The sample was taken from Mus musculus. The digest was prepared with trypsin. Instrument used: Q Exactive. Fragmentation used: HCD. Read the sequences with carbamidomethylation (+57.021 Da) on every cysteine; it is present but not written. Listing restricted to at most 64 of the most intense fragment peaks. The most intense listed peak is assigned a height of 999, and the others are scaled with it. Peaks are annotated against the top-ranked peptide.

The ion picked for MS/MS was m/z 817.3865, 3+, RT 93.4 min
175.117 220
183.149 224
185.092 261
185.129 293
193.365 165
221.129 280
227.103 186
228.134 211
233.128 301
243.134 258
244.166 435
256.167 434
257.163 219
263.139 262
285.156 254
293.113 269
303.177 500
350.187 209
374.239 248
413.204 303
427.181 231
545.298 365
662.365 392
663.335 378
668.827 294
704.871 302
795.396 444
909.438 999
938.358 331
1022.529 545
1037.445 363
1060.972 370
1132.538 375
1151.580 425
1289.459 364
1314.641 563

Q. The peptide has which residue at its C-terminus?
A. Arginine, written R.

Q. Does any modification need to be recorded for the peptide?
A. No.

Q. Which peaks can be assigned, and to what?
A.
mz,ion
175.117,y1
303.177,y2
545.298,y4
795.396,y6
909.438,y7
1022.529,y8
1151.580,y9
1314.641,y10
938.358,b8
1037.445,b9
256.167,GVV internal
285.156,QGV internal

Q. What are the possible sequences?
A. YQDTNMQGVVYELNSYIEQR, probability 99%

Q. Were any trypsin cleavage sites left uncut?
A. None.